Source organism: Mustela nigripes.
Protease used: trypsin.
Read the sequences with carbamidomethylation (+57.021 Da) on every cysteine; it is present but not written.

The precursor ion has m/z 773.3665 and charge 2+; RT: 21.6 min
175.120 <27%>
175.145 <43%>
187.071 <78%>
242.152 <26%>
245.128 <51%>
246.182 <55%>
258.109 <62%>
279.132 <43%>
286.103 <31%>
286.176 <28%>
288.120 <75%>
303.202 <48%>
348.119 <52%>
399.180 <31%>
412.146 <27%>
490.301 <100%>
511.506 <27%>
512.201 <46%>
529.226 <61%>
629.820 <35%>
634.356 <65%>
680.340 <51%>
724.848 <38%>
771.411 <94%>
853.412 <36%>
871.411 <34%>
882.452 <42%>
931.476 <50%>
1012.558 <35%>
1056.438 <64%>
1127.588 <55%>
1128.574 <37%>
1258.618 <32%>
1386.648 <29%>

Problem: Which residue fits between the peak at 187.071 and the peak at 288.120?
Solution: Here the gap is 101.049, a match for threonine (T) with its residue mass of 101.048.

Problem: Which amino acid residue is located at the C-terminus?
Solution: K (lysine).

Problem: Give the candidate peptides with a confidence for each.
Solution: GETMDLQHGSPFVK - highly likely

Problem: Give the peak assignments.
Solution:
b_2: 187.071
internal LQ: 242.152
internal PF: 245.128
y_2: 246.182
b_3: 288.120
y_4: 490.301
y_11 2+: 629.820
y_6: 634.356
y_12 2+: 680.340
y_7: 771.411
y_8-NH3: 882.452
y_9: 1012.558
b_10: 1056.438
y_10: 1127.588
y_11: 1258.618

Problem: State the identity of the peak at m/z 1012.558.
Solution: m/z 1012.558 is identified as y_9, representing the last 9 residues (LQHGSPFVK), charge 1+.

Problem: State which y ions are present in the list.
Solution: y2, y4, y6, y7, y9, y10, y11 and y12.